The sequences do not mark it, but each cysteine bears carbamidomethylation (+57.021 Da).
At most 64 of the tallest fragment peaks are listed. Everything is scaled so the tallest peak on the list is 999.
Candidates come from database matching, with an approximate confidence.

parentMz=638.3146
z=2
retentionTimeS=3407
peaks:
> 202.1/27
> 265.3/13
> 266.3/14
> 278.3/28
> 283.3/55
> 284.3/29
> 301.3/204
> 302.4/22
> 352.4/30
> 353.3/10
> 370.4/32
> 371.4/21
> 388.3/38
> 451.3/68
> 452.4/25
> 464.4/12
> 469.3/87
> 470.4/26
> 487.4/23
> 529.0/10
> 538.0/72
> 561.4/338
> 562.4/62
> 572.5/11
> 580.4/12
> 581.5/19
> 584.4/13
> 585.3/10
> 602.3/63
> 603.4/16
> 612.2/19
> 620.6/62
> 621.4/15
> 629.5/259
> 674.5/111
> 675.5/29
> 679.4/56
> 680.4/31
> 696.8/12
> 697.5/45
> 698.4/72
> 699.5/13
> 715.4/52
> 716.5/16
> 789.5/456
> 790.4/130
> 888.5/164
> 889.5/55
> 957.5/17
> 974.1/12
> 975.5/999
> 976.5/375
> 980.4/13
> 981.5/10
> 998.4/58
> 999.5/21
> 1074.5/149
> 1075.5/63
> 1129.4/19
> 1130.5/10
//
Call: NSVSVDLPGEMK (prob. 0.99)
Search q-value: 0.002
Observed mass: 1274.615 Da
Order not fixed by the main ion series: N1-S2, P8-E10, M11-K12
Ions assigned:
| m/z | ion |
|---|---|
| 202.1 | b2 |
| 278.3 | y2 |
| 283.3 | b3-H2O |
| 301.3 | b3 |
| 388.3 | b4 |
| 469.3 | b5-H2O |
| 487.4 | b5 |
| 538.0 | y10(2+) |
| 561.4 | y5 |
| 562.4 | y5 13C |
| 602.3 | b6 |
| 603.4 | b6 13C |
| 629.5 | p-H2O(2+) |
| 674.5 | y6 |
| 675.5 | y6 13C |
| 697.5 | b7-H2O |
| 698.4 | b7-NH3 |
| 699.5 | b7-NH3 13C |
| 715.4 | b7 |
| 716.5 | b7 13C |
| 789.5 | y7 |
| 790.4 | y7 13C |
| 888.5 | y8 |
| 889.5 | y8 13C |
| 975.5 | y9 |
| 976.5 | y9 13C |
| 1074.5 | y10 |
| 1075.5 | y10 13C |

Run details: Sample origin: Borreliella burgdorferi. The sample: run type: fraction series; strain: B31-5A4; material: cell lysate; medium: BSK-II medium; extract: glycerol gradient 10-40% fraction; fraction: fraction 2. Proteins were subjected to digestion with trypsin. How were the spectra acquired? On LTQ Orbitrap Velos, using CID. The fragment scans are low resolution (about ±0.5 m/z).